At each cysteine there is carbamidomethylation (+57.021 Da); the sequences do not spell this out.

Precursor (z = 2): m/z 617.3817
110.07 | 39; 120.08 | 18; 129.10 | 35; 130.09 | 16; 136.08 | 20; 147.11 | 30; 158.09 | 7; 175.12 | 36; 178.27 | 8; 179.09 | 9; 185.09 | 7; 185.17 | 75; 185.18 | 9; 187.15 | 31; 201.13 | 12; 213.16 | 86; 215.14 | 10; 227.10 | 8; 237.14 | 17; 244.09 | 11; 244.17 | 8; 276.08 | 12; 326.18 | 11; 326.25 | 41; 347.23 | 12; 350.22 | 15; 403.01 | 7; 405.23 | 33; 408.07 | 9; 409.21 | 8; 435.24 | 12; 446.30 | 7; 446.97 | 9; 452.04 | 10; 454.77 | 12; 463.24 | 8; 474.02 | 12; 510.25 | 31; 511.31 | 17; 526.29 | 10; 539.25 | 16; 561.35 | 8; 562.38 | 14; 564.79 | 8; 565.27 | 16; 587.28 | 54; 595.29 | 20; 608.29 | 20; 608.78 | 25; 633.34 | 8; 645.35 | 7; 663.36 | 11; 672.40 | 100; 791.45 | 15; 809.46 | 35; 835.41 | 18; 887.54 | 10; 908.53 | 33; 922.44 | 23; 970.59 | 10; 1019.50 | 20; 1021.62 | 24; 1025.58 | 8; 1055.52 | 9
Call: LVIVHPEVTVK, 99%
PTMs: none
Elemental formula: C58H100N14O15
Theoretical neutral mass: 1232.7493 Da
Error: -0.3 ppm
Cleavages seen: 7 of 10
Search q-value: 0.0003
Taxon: Homo sapiens
Order not fixed by the main ion series: L1-V2, P6-E7, T9-V10
Identified fragments:
110.07 Imm-H
129.10 y1-H2O
130.09 y1-NH3
147.11 y1
185.17 a2
201.13 VT internal
213.16 b2
227.10 PE internal
237.14 VH internal
326.25 b3
347.23 y3
350.22 IVH internal
405.23 y7++
446.30 y4
454.77 y8++
511.31 y9++
526.29 PEVTV internal
562.38 b5
672.40 y6
791.45 y7-H2O
809.46 y7
887.54 b8
908.53 y8
970.59 b9-H2O
1021.62 y9

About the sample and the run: The analysed material came from Homo sapiens. The study maps post-translational modification sites of the transcriptional repressor BCL6 and identifies its interacting proteins. BCL6 immunocomplexes were separated by gel, and the BCL6 band was excised and analysed by mass spectrometry. Conditions of this sample: material: BCL6 immunocomplex gel band; extract: BCL6 immunoprecipitation, in-gel trypsin digest; treatment: bait: BCL6. The peptides result from digestion with trypsin. MS instrument: Orbitrap Fusion Lumos | fragmentation: HCD.